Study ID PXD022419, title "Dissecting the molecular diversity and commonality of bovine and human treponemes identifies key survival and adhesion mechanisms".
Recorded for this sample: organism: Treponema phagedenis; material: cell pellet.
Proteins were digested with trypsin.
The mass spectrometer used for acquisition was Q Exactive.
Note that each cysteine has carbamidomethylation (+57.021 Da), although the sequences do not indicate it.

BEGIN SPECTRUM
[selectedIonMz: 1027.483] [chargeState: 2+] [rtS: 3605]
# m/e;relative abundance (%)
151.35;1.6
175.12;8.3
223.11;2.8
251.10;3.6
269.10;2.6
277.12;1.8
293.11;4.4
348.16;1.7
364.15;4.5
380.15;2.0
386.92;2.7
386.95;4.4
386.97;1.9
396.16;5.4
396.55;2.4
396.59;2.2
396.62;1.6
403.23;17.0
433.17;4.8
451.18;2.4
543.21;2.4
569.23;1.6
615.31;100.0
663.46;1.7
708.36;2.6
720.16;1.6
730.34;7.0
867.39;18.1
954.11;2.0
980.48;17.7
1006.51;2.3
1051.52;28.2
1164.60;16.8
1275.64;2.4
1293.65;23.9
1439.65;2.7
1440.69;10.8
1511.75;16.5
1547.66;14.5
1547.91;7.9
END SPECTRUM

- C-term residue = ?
  Arginine, R.

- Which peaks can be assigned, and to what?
  175.12 y1, 403.23 y3, 615.31 y5, 730.34 y6, 867.39 y7, 980.48 y8, 1051.52 y9, 1164.60 y10, 1293.65 y11, 1511.75 y13, 251.10 b2, 543.21 b4, 1439.65 b12, 1275.64 y11-H2O, 396.16 b3-H2O, 223.11 a2, 277.12 internal FE, 293.11 internal YE, 348.16 internal EAF, 364.15 internal YEA, 380.15 internal SYE, 451.18 internal SYEA

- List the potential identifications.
  YSYEAFELALHDPDVER 99%

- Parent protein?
  Formate acetyltransferase (pflB, A0AAE6IX37, Treponema phagedenis), residues 495 to 511.

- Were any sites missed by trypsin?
  It has none.